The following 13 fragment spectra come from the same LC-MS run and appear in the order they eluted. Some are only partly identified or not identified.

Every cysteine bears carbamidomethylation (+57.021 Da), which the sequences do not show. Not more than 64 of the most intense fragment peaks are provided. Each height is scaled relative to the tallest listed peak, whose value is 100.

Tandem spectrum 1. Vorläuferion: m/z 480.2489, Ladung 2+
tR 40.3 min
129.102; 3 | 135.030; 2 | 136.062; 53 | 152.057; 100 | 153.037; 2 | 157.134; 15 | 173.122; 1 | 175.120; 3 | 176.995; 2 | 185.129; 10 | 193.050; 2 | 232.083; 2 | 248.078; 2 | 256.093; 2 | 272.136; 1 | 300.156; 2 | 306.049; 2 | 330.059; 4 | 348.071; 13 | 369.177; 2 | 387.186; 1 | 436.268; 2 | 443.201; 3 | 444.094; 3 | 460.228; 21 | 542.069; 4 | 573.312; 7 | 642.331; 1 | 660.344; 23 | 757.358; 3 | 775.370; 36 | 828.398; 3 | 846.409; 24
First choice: IADSIGNNR (confidence 99%)
Molecular formula: C38H66N14O15; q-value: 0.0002; From protein: Protein NEDD1 (NEDD1, Q8NHV4)
Peak labels: a2 (157.134); y1 (175.120); b2 (185.129); y2-NH3 (272.136); b3 (300.156); b4-H2O (369.177); b4 (387.186); y4-NH3 (443.201); y4 (460.228); y5 (573.312); y6-H2O (642.331); y6 (660.344); y7-H2O (757.358); y7 (775.370); y8-H2O (828.398); y8 (846.409)

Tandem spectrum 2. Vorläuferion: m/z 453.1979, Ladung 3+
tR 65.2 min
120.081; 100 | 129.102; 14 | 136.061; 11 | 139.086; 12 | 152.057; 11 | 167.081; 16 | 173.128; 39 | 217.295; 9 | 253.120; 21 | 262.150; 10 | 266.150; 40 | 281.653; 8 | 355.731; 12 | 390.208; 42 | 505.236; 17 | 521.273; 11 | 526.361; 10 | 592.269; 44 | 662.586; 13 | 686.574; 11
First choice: S[Phospho]PVPSAFSDQSR (confidence 99%)
Molecular formula: C54H85N16O23P; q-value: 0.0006; From protein: Serine/arginine repetitive matrix protein 2 (SRRM2, Q9UQ35)
Peak labels: immonium F (120.081); b2-H3PO4 (167.081); y4²⁺ (253.120); y2 (262.150); b3-H3PO4 (266.150); y3 (390.208); y4 (505.236); b6-H3PO4 (521.273); y5 (592.269)

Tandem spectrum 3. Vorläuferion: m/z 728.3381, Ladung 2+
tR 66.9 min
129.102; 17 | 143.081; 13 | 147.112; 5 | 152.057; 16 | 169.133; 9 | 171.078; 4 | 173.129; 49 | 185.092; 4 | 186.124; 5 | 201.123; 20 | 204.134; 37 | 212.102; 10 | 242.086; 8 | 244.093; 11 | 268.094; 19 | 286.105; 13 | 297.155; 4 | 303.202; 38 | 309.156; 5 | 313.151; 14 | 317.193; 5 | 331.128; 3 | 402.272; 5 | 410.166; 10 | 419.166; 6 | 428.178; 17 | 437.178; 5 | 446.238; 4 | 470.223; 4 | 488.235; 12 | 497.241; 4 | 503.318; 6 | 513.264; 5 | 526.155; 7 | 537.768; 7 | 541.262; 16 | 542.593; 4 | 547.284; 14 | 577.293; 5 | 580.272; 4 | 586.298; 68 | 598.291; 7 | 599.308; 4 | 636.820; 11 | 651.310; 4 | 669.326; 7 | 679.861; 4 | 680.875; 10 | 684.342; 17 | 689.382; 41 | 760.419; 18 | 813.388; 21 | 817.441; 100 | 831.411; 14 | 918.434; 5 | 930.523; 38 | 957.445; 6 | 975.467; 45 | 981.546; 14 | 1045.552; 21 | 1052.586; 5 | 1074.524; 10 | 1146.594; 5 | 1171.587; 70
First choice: AAS[Phospho]TDLGAGETVVGK (confidence 98%)
Molecular formula: C57H99N16O26P; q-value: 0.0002; From protein: R3H domain-containing protein 1 (R3HDM1, Q15032)
Peak labels: y1-H2O (129.102); b2 (143.081); y1 (147.112); TV-CO internal (173.129); y2-H2O (186.124); TV internal (201.123); y2 (204.134); b3-H3PO4 (212.102); y3 (303.202); b4-H3PO4 (313.151); y4 (402.272); b5-H3PO4 (428.178); y5 (503.318); b5 (526.155); b6-H3PO4 (541.262); y7 (689.382); y8 (760.419); y9 (817.441); y10 (930.523); y11 (1045.552); y12 (1146.594)

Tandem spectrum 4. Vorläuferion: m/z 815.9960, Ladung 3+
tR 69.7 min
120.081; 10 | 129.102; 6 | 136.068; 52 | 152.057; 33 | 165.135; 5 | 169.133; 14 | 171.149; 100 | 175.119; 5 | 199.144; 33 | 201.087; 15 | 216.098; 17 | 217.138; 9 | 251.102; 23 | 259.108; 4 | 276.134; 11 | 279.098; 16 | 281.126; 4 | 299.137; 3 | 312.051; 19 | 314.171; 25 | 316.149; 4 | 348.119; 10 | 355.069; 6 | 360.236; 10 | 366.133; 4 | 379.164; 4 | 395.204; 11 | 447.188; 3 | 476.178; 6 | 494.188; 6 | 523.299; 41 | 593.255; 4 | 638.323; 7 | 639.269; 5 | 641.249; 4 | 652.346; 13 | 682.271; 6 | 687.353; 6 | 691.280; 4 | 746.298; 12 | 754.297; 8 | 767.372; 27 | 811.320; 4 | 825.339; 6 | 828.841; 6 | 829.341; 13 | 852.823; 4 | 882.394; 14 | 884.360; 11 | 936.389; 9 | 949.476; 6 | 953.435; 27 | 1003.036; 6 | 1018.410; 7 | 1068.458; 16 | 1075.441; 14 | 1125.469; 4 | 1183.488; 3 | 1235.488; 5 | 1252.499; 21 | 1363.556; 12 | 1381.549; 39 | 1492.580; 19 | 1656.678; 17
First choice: no confident match

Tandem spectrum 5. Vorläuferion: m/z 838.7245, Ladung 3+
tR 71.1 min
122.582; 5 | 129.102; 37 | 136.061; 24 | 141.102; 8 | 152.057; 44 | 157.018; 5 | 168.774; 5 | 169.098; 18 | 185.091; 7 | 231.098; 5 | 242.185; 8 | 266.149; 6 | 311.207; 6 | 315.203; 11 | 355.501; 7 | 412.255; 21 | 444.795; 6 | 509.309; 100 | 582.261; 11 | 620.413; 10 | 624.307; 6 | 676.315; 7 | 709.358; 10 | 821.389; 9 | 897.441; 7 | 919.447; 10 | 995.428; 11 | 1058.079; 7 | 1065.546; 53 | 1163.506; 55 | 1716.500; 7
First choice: LKS[Phospho]PVLSNTTTEPASTMS[Phospho]PPPAK (confidence 80%)
Peak labels: y1-H2O (129.102); PA-CO internal (141.102); PA internal (169.098); TE internal (231.098); b2 (242.185); PPA internal (266.149); b3-H3PO4 (311.207); y3 (315.203); y4 (412.255); y5 (509.309); y11²⁺ (582.261); b6-H3PO4 (620.413); y6 (676.315); y7-H3PO4 (709.358); y9-H3PO4 (897.441); y9 (995.428); y11-H3PO4 (1065.546); y11 (1163.506)

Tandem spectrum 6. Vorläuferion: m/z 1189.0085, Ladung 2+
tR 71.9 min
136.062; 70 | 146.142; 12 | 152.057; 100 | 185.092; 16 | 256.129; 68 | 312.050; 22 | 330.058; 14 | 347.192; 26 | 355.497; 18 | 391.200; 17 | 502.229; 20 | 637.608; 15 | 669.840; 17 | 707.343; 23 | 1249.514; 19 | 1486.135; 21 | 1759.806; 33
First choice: SPAYTPQNLDSESESGS[Phospho]SIAEK (confidence 15%); SPAYTPQNLDSESES[Phospho]GSSIAEK (confidence 15%); SPAYTPQNLDSES[Phospho]ESGSSIAEK (confidence 10%); SPAYTPQNLDSESESGSS[Phospho]IAEK (confidence 10%)
The doubt is over which residue is modified.
Peak labels (first sequence): b2 (185.092); b3 (256.129); y3 (347.192); b5-H2O (502.229); y17-H3PO4 (1759.806)

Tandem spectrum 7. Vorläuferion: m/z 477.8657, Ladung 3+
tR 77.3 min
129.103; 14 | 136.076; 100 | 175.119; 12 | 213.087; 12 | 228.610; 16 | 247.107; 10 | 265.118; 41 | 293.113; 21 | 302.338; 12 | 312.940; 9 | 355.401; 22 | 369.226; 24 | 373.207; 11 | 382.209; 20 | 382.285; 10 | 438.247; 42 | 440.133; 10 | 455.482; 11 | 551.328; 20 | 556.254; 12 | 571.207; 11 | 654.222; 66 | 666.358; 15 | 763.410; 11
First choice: YEYDPDIS[Phospho]PPR (confidence 99%)
Molecular formula: C61H87N14O24P; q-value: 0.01; From protein: BUD13 homolog (BUD13, Q9BRD0)
Peak labels: immonium Y (136.076); y1 (175.119); DP internal (213.087); a2 (265.118); b2 (293.113); y3 (369.226); y7-H3PO4²⁺ (382.209); y4-H3PO4 (438.247); y5-H3PO4 (551.328); b4 (571.207); y6-H3PO4 (666.358); y7-H3PO4 (763.410)

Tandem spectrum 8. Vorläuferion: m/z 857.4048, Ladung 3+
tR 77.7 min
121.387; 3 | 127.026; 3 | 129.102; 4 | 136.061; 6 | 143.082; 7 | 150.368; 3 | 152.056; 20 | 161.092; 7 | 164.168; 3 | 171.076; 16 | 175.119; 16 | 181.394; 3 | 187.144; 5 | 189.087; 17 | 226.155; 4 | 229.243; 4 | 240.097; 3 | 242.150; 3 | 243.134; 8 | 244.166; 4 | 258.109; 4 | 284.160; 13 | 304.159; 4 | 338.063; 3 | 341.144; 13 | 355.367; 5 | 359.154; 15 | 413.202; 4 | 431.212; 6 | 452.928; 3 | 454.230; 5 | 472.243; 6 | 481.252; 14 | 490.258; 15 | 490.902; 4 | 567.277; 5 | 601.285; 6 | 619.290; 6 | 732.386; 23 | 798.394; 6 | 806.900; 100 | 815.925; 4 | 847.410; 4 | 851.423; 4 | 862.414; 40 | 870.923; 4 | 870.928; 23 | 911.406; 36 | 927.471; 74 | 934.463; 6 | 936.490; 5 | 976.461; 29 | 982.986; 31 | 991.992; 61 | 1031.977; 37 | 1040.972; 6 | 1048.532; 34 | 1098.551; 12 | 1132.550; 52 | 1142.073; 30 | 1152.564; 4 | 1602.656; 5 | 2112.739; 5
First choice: STSTLEIQPSRAS[Phospho]PTSDIESVER (confidence 75%); STSTLEIQPS[Phospho]RASPTSDIESVER (confidence 20%)
The doubt is over which residue is modified.
From protein: DDB1- and CUL4-associated factor 5 (DCAF5, Q96JK2)
Peak labels (first sequence): a2 (161.092); b2-H2O (171.076); y1 (175.119); b2 (189.087); IQ internal (242.150); LE internal (243.134); b3-H2O (258.109); y2 (304.159); b4-H2O (359.154); STLE internal (431.212); b5-H2O (472.243); b5 (490.258); b6-H2O (601.285); b6 (619.290); b7 (732.386); y15-H3PO4²⁺ (806.900); y7 (847.410); b16²⁺ (862.414); b17-H3PO4²⁺ (870.923); y16-H3PO4²⁺ (870.928); b17-NH3²⁺ (911.406); b18-H3PO4²⁺ (927.471); y8 (934.463); b18²⁺ (976.461); b19-H3PO4²⁺ (991.992); b19-H2O²⁺ (1031.977); b19²⁺ (1040.972); y19-H3PO4²⁺ (1048.532); y10 (1132.550)

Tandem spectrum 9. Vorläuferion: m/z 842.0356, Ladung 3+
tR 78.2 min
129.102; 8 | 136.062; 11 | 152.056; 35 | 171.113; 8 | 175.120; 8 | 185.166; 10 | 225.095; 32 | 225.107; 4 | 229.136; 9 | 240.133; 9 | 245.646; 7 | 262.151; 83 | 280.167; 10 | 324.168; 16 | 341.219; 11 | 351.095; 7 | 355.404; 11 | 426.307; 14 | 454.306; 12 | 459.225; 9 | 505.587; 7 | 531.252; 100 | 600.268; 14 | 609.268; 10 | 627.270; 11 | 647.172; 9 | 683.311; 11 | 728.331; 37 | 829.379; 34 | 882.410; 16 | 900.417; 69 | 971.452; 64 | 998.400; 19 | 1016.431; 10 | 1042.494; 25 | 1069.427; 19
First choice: LGLGLDDESNNQQAAATQS[Phospho]PGDSR (confidence 98%)
Molecular formula: C97H159N32O45P; From protein: Histone acetyltransferase p300 (EP300, Q09472)
Peak labels: b2 (171.113); y1 (175.120); y2 (262.151); b4 (341.219); a5 (426.307); b5 (454.306); y5 (531.252); y6-H3PO4 (600.268); y7-H3PO4 (728.331); y8-H3PO4 (829.379); b9-H2O (882.410); b9 (900.417); y10-H3PO4 (971.452); y9 (998.400); y11-H3PO4 (1042.494); y10 (1069.427)

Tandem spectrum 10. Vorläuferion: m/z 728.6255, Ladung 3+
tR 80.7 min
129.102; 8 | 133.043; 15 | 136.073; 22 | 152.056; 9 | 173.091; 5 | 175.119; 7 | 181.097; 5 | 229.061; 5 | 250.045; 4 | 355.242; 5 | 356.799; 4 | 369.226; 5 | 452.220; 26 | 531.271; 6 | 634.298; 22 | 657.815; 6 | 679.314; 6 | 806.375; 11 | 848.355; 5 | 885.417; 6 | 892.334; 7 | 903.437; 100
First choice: TASDTDSSY[Phospho]CIPTAGMSPSR (confidence 20%); TASDTDSS[Phospho]YCIPTAGMSPSR (confidence 20%); TAS[Phospho]DTDSSYCIPTAGMSPSR (confidence 20%); TASDTDS[Phospho]SYCIPTAGMSPSR (confidence 20%)
The doubt is over which residue is modified.
Peak labels (first sequence): immonium C(cam) (133.043); immonium Y (136.073); b2 (173.091); y1 (175.119); y9²⁺ (452.220); y6 (634.298); y8 (806.375); y9-H2O (885.417); y9 (903.437)

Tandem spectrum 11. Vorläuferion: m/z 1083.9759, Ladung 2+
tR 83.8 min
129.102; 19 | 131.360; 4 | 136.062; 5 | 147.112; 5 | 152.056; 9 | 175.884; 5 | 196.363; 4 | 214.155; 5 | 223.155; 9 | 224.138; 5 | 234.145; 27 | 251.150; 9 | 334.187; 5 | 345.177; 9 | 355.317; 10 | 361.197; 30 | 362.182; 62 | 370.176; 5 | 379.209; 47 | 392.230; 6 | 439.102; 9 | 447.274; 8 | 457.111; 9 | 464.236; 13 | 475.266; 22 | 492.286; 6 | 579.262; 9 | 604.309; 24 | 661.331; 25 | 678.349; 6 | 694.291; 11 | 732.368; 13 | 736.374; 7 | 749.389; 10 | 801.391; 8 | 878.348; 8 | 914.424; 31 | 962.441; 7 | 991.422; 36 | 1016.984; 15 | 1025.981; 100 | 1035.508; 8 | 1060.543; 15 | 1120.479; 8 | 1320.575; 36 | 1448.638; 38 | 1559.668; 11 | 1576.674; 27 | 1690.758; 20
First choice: QLHLEGASLELS[Phospho]DDDTESK (confidence 85%); QLHLEGAS[Phospho]LELSDDDTESK (confidence 10%)
The doubt is over which residue is modified.
Molecular formula: C86H140N23O40P; From protein: Myosin-10 (MYH10, P35580)
Peak labels (first sequence): y1-H2O (129.102); y1 (147.112); a2 (214.155); LH-CO internal (223.155); b2-H2O (224.138); y2 (234.145); LH internal (251.150); y3-H2O (345.177); b3-H2O (361.197); b3-NH3 (362.182); b3 (379.209); y4 (464.236); b9²⁺ (475.266); b4 (492.286); y5 (579.262); b5-NH3 (604.309); b6-NH3 (661.331); b6 (678.349); y6 (694.291); b7-NH3 (732.368); b7 (749.389); y8-H3PO4 (878.348); y17-H3PO4²⁺ (914.424); y9-H3PO4 (991.422); b10-H2O (1060.543); y10-H3PO4 (1120.479); y12-H3PO4 (1320.575); y14-H3PO4 (1448.638); y16-H3PO4 (1690.758)

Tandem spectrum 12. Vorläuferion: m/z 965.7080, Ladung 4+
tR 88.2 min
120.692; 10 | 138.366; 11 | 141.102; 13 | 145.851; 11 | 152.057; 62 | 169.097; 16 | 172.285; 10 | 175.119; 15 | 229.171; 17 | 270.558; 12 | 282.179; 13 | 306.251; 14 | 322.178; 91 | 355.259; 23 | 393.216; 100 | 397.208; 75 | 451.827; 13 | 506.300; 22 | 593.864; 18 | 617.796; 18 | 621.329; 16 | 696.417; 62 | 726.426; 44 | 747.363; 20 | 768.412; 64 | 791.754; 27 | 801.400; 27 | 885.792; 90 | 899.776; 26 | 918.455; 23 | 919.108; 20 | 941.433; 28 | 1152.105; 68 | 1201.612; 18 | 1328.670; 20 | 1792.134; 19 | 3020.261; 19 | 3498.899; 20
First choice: [Gln->pyro-Glu]-QLPALDGSLMGPES[Phospho]PPAQEEEAPVS[Phospho]PHKKPAPQKR (confidence 70%); [Gln->pyro-Glu]-QLPALDGS[Phospho]LMGPESPPAQEEEAPVS[Phospho]PHKKPAPQKR (confidence 20%)
The doubt is over which residue is modified.
From protein: Protein KRI1 homolog (KRI1, Q8N9T8)
Peak labels (first sequence): y1 (175.119); b3 (322.178); b4 (393.216); PALD internal (397.208); b5 (506.300); y10²⁺ (593.864); b6 (621.329); y6 (696.417); y13-H3PO4²⁺ (726.426); b8-H2O (747.363); y21-H3PO4²⁺ (1152.105)

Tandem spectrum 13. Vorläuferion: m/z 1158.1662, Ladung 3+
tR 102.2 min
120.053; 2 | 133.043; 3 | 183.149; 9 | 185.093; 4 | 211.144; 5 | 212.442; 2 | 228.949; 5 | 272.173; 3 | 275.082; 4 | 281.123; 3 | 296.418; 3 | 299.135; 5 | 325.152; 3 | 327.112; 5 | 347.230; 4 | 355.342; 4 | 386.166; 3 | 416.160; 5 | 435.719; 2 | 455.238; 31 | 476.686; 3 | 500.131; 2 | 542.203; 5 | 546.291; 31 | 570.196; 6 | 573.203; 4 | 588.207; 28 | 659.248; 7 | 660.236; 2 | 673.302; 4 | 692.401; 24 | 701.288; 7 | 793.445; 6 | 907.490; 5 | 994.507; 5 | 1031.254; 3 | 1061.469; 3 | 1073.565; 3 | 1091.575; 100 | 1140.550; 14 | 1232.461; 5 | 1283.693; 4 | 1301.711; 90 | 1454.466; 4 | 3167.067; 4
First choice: CNPSNSS[Phospho]PSSAACAPSCAGDLPLPSNTPTFSIK (confidence 60%); CNPSNSSPSS[Phospho]AACAPSCAGDLPLPSNTPTFSIK (confidence 10%); CNPSNSSPS[Phospho]SAACAPSCAGDLPLPSNTPTFSIK (confidence 10%); CNPSNSSPSSAACAPS[Phospho]CAGDLPLPSNTPTFSIK (confidence 5%)
The doubt is over which residue is modified.
From protein: Denticleless protein homolog (DTL, Q9NZJ0)
Peak labels (first sequence): a1 (133.043); LP-CO internal (183.149); PS internal (185.093); LP internal (211.144); b2 (275.082); NPS-H2O internal (281.123); NPS internal (299.135); y3 (347.230); PSNS internal (386.166); CAPS internal (416.160); y10²⁺ (546.291); b5 (573.203); PSCAGD internal (588.207); b6 (660.236); y6 (692.401); y7 (793.445); y8 (907.490); y9 (994.507); y10-H2O (1073.565); y10 (1091.575); y12-H2O (1283.693); y12 (1301.711); b14-NH3 (1454.466)

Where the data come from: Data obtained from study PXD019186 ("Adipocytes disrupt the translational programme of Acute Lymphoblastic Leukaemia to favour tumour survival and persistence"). The sample material stems from Homo sapiens. The study asks how bone marrow adipocytes change the signalling of acute lymphoblastic leukaemia cells. Nalm-6 cells were co-cultured with 3T3-L1 adipocytes or pre-adipocytes for 24 or 72 h, then profiled by label-free phosphoproteomics. There were two biological replicates per condition, each injected twice. Sample details: strain: Nalm-6; material: leukaemia cells isolated from co-culture; health: acute lymphoblastic leukaemia; medium: RPMI 1640 with 10% FBS; extract: phosphopeptides (TiO2 enrichment). Enzyme used for proteolysis: trypsin. Instrument of acquisition: Q Exactive.